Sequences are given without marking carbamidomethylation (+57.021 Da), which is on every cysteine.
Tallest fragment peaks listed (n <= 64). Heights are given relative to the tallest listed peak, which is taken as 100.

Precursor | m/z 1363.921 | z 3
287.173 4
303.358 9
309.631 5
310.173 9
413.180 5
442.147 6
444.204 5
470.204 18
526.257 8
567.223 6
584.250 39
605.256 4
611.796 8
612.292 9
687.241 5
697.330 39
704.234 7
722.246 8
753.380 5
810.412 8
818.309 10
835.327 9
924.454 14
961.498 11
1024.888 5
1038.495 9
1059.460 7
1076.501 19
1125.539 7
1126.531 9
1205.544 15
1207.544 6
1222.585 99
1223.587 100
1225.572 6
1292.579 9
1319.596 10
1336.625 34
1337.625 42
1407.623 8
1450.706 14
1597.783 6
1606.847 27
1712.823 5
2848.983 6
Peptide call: no reliable match

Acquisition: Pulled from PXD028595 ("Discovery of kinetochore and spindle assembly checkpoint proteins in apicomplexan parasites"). Taxon: Plasmodium berghei anka. The study seeks kinetochore and spindle assembly checkpoint proteins in apicomplexan parasites, which lack most canonical kinetochore components. Tagged candidate proteins in Plasmodium berghei were immunoprecipitated and their interacting partners identified by LC-MS/MS, leading to nine new apicomplexan kinetochore proteins. Instrument of acquisition: Q Exactive HF.